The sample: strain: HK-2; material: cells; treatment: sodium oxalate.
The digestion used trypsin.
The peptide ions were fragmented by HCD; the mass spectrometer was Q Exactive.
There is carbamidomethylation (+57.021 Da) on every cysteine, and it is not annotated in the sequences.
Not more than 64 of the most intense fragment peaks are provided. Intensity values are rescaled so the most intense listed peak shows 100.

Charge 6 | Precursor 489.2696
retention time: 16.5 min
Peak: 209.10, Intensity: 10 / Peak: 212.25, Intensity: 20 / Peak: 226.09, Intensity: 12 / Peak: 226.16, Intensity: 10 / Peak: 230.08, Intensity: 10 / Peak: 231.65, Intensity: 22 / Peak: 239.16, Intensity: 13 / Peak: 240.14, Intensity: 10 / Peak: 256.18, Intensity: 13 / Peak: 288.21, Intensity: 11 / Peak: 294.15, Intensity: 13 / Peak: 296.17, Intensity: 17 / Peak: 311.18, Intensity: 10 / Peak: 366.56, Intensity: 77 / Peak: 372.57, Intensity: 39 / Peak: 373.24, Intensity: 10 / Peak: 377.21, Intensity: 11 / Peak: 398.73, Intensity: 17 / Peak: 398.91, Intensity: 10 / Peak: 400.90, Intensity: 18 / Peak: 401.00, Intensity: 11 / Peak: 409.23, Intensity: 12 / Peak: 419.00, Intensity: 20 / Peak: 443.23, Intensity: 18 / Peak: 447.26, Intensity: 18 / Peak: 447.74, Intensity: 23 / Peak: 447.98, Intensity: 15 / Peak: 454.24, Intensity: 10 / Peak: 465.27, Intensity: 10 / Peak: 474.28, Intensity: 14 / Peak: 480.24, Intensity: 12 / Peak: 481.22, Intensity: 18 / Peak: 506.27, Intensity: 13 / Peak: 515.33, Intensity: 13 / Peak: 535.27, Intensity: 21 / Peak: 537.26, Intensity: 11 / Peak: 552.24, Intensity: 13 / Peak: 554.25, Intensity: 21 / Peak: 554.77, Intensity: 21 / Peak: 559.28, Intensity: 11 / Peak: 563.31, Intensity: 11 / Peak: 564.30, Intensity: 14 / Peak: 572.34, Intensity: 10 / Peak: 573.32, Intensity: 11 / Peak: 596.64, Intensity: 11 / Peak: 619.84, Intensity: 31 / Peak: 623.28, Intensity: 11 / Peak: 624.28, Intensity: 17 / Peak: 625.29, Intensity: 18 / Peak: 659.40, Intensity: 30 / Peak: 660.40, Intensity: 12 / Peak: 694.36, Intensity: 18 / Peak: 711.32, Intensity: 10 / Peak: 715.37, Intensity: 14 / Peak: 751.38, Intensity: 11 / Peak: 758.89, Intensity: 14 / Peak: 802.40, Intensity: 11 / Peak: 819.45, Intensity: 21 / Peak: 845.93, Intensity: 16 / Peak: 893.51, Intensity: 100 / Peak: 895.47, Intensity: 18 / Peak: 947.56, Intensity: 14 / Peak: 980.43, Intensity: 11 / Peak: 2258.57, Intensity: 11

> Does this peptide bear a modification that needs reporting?
No, there is none to report.

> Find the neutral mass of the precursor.
2929.574 Da; that is (m/z − 1.00728) times 6.

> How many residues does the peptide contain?
It has 28 residues.

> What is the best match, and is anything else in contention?
1) VRPHTVEKPVPSSSGGDAHVPHGSQVIR [firm]

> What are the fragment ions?
230.08 [int GGD] | 239.16 [b2-NH3] | 256.18 [b2] | 288.21 [y2] | 296.17 [b5 2+] | 377.21 [y10 3+] | 398.73 [y7 2+] | 400.90 [y11 3+] | 447.26 [y8 2+] | 465.27 [b8-H2O 2+] | 474.28 [b8 2+] | 506.27 [y15 3+] | 515.33 [y4] | 535.27 [y16 3+] | 564.30 [y17 3+] | 572.34 [b10 2+] | 596.64 [y18 3+] | 715.37 [y14 2+] | 758.89 [y15 2+] | 802.40 [y16 2+] | 819.45 [b7] | 845.93 [y17 2+] | 893.51 [y8] | 947.56 [b8]